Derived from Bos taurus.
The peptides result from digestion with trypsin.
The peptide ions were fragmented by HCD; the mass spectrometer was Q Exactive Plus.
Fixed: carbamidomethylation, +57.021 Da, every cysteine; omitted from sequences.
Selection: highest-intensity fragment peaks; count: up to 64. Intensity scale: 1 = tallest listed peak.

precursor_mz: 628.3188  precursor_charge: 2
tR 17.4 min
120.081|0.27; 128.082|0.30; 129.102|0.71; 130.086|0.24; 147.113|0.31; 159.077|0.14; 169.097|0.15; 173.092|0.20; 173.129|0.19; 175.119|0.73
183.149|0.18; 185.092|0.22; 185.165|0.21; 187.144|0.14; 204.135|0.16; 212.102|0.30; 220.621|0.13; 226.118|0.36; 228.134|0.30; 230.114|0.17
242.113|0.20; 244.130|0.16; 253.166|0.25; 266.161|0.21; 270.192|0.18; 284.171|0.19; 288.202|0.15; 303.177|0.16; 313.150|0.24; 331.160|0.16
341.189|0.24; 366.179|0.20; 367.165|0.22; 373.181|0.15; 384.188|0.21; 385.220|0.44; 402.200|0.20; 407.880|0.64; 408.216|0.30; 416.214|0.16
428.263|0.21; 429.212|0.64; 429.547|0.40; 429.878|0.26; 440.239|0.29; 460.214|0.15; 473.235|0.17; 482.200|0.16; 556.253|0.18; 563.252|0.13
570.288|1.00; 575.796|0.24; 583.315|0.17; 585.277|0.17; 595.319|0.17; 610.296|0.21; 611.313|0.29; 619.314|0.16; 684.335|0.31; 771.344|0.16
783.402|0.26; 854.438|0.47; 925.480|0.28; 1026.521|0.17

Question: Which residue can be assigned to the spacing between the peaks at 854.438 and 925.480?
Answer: The residue mass of alanine (A) is 71.037, which matches the gap of 71.042.

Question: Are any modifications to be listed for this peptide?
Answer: The answer is no.

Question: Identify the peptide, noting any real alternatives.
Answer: ASATAAVNPGPDGK
Estimated probability: 0.99

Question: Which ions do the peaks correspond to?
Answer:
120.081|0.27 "unknown"; 128.082|0.30 "unknown"; 129.102|0.71 "y1-H2O"; 130.086|0.24 "y1-NH3"; 147.113|0.31 "y1"; 159.077|0.14 "b2"; 169.097|0.15 "unknown"; 173.092|0.20 "unknown"; 173.129|0.19 "unknown"; 175.119|0.73 "unknown"
183.149|0.18 "unknown"; 185.092|0.22 "unknown"; 185.165|0.21 "unknown"; 187.144|0.14 "unknown"; 204.135|0.16 "y2"; 212.102|0.30 "b3-H2O"; 220.621|0.13 "unknown"; 226.118|0.36 "ATA-H2O internal"; 228.134|0.30 "unknown"; 230.114|0.17 "b3"
242.113|0.20 "unknown"; 244.130|0.16 "ATA internal"; 253.166|0.25 "unknown"; 266.161|0.21 "unknown"; 270.192|0.18 "unknown"; 284.171|0.19 "unknown"; 288.202|0.15 "unknown"; 303.177|0.16 "unknown"; 313.150|0.24 "b4-H2O"; 331.160|0.16 "b4"
341.189|0.24 "unknown"; 366.179|0.20 "NPGP internal"; 367.165|0.22 "unknown"; 373.181|0.15 "unknown"; 384.188|0.21 "b5-H2O"; 385.220|0.44 "unknown"; 402.200|0.20 "b5"; 407.880|0.64 "unknown"; 408.216|0.30 "unknown"; 416.214|0.16 "y4"
428.263|0.21 "unknown"; 429.212|0.64 "unknown"; 429.547|0.40 "unknown"; 429.878|0.26 "unknown"; 440.239|0.29 "unknown"; 460.214|0.15 "unknown"; 473.235|0.17 "b6"; 482.200|0.16 "unknown"; 556.253|0.18 "unknown"; 563.252|0.13 "unknown"
570.288|1.00 "y6"; 575.796|0.24 "unknown"; 583.315|0.17 "unknown"; 585.277|0.17 "unknown"; 595.319|0.17 "unknown"; 610.296|0.21 "unknown"; 611.313|0.29 "unknown"; 619.314|0.16 "p-H2O^2"; 684.335|0.31 "y7"; 771.344|0.16 "unknown"
783.402|0.26 "b9"; 854.438|0.47 "y9"; 925.480|0.28 "y10"; 1026.521|0.17 "y11"